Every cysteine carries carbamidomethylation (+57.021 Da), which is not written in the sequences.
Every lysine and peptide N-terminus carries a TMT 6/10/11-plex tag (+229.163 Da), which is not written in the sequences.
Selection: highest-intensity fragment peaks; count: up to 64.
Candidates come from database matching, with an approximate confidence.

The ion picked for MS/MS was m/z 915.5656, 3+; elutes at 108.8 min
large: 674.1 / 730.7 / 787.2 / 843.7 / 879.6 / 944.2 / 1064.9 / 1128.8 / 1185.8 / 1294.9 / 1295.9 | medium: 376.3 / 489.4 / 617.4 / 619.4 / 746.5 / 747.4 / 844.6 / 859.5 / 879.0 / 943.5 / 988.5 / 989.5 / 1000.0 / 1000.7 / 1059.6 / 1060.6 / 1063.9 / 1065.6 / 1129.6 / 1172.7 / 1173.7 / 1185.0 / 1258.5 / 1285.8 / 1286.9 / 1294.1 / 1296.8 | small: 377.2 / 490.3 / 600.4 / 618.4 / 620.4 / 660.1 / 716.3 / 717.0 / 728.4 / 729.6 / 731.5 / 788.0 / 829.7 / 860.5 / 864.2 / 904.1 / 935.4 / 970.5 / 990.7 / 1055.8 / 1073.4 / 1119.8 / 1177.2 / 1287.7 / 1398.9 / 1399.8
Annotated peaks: 376.3 (y1 +K) | 489.4 (y2 +L) | 617.4 (y3 +Q) | 746.5 (y4 +E) | 859.5 (y5 +L) | 988.5 (y6 +E) | 1059.6 (y7 +A) | 1172.7 (y8 +L) | 1285.8 (y9 +L) | 1398.9 (y10 +I) | 1063.9 (y14^2+) | 619.4 (b3 +FLE) | 674.1 (b7^2+) | 730.7 (b8^2+ +I) | 787.2 (b9^2+ +L) | 843.7 (b10^2+ +L) | 943.5 (b12^2+ +AE) | 1064.9 (b14^2+ +LE) | 1128.8 (b15^2+ +Q) | 600.4 (y3-NH3) | 728.4 (y4-H2O) | 970.5 (y6-H2O) | 1055.8 (b14-H2O^2+) | 879.0 (b11^2+ or y11^2+) | 1000.0 (b13^2+ or y13^2+) | 1185.0 (y16^2+ or b16^2+) | 618.4 (y3 isotope) | 620.4 (b3 isotope) | 860.5 (y5 isotope) | 1060.6 (y7 isotope) | 1173.7 (y8 isotope) | 1286.9 (y9 isotope) | 1399.8 (y10 isotope)
Rank 1: FLEQQNKILLAELEQLK
Certainty: 0.99
Modifications: only the fixed ones; Formula: C118[13C]12H217N26[15N]3O34; Explained intensity: 62%; Cleavages seen: 11 of 16; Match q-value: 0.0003; Source protein: Vimentin (VIM, P08670); Residues: 123-139; Precursor neutral mass: 2743.675 Da; Stretches of unproven order: F1-E3, Q4-K7

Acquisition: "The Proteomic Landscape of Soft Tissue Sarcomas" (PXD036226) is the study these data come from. Taxon: Homo sapiens. Conditions of this sample: material: formalin-fixed paraffin-embedded tumour tissue; clinical group: soft tissue sarcoma; mixed: 10 sarcoma patient samples plus pooled reference; fraction: high-pH fraction 04. The protease used was trypsin. Instrument and fragmentation method: Orbitrap Fusion Lumos, CID. Low-resolution MS/MS; allow 0.5 m/z on fragment masses.